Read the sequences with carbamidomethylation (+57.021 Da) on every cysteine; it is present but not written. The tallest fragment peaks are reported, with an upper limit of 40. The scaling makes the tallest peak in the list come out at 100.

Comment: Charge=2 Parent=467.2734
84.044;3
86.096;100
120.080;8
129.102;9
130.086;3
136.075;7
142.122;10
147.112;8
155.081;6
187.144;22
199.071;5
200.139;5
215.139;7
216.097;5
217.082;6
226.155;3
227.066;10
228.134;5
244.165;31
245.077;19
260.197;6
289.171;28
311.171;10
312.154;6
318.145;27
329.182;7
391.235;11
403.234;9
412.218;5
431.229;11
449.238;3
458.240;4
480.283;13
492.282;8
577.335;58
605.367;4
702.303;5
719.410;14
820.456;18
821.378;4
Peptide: ITNITFPK
Match confidence: 99%
Modified residues: none; Calculated monoisotopic mass: 932.5331 Da; Precursor mass error: -0.9 ppm; Explained intensity: 54%; Backbone bonds with an ion: 7 of 7; Neutral mass: 932.532 Da; Order not fixed by the main ion series: none
Assignments: L/I immonium (86.10), F immonium (120.08), y1-H2O (129.10), y1-NH3 (130.09), y1 (147.11), a2 (187.14), NI-CO internal (200.14), b2 (215.14), TN internal (216.10), y2-H2O (226.16), NI internal (228.13), y2 (244.17), b3-H2O (311.17), b3-NH3 (312.15), b3 (329.18), y3 (391.24), y4 (492.28), y5 (605.37), y6 (719.41), y7 (820.46)

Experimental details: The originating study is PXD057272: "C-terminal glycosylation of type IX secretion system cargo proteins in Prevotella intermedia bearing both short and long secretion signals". Sample from Prevotella intermedia ATCC 25611 = DSM 20706. Sample details: strain: ATCC 25611; medium: brain-heart infusion and tryptic soy broth with hemin, vitamin K and cysteine; time: 24 h growth. Peptides were generated by digestion with trypsin. The instrument used was Orbitrap Fusion Lumos.